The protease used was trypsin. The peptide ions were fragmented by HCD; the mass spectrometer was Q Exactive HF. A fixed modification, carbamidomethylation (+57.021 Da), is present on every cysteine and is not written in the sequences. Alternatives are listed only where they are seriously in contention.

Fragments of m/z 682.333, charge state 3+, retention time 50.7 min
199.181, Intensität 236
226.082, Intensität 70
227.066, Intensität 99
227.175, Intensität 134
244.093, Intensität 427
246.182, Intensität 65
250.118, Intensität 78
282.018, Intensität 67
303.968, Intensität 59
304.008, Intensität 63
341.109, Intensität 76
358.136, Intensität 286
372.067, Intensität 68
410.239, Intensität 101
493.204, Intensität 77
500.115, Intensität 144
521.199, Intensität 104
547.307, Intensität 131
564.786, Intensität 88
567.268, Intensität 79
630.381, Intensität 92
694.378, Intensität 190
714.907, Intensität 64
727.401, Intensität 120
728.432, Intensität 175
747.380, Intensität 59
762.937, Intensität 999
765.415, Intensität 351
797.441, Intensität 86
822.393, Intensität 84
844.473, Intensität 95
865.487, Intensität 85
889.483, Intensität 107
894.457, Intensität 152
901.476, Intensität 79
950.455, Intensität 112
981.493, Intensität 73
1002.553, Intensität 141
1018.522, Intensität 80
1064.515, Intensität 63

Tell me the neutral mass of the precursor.
Multiplying (m/z − 1.00728) by 3 gives a neutral mass of 2043.977 Da.

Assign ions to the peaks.
y2: 246.182
y5: 547.307
y6: 694.378
y7: 765.415
y8: 894.457
y9: 981.493
b2: 227.175
b7: 822.393
b8: 950.455
b9: 1064.515
b10-18^2+: 567.268
a2: 199.181

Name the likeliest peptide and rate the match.
LLEAHEEQNSEAFTEAVK
P(correct): 0.99